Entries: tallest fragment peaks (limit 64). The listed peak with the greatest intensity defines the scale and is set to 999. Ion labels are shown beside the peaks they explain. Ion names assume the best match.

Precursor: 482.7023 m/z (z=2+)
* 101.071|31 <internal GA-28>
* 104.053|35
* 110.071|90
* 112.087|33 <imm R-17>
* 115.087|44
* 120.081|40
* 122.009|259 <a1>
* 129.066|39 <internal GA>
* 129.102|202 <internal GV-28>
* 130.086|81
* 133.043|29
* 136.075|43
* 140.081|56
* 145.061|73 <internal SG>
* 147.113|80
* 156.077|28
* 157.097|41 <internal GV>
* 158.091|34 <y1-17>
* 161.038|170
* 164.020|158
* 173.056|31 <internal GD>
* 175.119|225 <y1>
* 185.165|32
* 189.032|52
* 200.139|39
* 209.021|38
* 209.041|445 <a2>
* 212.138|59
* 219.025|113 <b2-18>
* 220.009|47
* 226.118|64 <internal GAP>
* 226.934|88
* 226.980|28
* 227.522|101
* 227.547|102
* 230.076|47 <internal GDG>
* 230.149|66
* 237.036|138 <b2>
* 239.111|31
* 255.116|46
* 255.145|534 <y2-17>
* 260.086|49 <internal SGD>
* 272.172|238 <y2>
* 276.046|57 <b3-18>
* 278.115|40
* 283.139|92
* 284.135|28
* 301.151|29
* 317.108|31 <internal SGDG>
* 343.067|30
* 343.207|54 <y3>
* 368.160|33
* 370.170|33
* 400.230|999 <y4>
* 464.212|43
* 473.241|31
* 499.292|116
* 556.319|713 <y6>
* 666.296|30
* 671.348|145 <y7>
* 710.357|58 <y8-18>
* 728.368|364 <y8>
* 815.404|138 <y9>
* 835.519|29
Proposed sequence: C(mmts)SGDGVGAPR
Probability: 99%
Modified residues: methylthio (MMTS) blocking on C1 | Chemical formula: C36H61N13O14S2 | Cleavages seen: 8 of 9 | Protein: Protein phosphatase 1G (PPM1G, O15355) | Protein positions: 13-22 | Precursor neutral mass: 963.390 Da | Stretches of unproven order: G5-V6

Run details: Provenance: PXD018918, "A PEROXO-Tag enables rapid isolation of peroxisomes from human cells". Species of origin: Homo sapiens. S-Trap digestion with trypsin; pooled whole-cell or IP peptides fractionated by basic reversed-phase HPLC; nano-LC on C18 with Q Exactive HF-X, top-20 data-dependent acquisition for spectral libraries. Sample details: strain: HEK293T; material: whole-cell lysate; extract: none (whole-cell digest); pool: Control-PEROXO and HA-PEROXO cells combined, high pH fractionated. Protease for the digest: trypsin. Instrument used: Q Exactive HF-X.